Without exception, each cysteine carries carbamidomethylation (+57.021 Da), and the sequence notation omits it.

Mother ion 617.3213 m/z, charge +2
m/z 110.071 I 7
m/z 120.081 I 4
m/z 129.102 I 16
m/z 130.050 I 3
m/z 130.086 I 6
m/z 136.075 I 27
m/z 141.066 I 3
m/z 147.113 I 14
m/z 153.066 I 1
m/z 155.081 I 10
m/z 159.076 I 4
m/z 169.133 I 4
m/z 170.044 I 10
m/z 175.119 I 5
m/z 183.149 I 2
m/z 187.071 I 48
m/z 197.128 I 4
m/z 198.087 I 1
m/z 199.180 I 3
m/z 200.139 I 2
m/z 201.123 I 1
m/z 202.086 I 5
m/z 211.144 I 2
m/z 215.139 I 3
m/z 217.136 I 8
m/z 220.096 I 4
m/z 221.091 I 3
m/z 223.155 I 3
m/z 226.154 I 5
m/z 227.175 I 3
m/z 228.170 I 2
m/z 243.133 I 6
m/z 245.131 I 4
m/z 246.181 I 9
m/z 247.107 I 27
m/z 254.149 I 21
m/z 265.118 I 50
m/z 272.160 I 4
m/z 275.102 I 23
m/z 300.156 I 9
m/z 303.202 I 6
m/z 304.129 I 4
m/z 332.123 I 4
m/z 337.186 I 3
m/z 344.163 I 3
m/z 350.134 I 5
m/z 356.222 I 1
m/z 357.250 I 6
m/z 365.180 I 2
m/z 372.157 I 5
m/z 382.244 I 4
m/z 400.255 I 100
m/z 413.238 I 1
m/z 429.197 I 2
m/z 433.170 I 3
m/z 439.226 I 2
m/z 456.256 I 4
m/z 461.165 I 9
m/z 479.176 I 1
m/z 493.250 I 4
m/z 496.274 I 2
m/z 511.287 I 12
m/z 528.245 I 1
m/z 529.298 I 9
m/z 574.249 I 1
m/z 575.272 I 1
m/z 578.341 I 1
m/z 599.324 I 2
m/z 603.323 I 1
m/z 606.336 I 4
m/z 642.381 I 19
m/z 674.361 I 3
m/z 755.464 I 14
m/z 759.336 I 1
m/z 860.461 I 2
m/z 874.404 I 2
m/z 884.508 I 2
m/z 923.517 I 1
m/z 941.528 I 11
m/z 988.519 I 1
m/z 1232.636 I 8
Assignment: EYGEILEPGVK
Conf.: secure
Mods: none | Share of listed intensity explained: 72% | Bond coverage: 9 of 10
Identified fragments:
ion	m/z
y1	147.113
y2	246.181
y3	303.202
y4	400.255
y5	529.298
y6	642.381
y7	755.464
y8	884.508
y9	941.528
b3	350.134
b4	479.176
y1-18	129.102
y1-17	130.086
y2-18	228.170
y4-18	382.244
y5-18	511.287
y9-18	923.517
b2-18	275.102
b3-18	332.123
b4-18	461.165
b5-18	574.249
a2	265.118
int(PG)	155.081
int(GE-28)	159.076
int(GE)	187.071
int(IL-28)	199.180
int(EI-28)	215.139
int(YG)	221.091
int(IL)	227.175
int(EI)	243.133
int(PGV)	254.149
int(GEI)	300.156
int(GEIL)	413.238
immonium Y	136.075

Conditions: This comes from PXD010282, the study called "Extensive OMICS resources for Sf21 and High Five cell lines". The study covers Spodoptera frugiperda and Trichoplusia ni. Sample details: strain: Sf21; material: cells; extract: tryptic peptides, high pH reversed-phase prefractionated; method: MaxQuant Andromeda peak list, HCD FTMS. The sample was digested using trypsin. Multiply charged fragments may be listed at their singly charged m/z, since the data were charge-deconvoluted.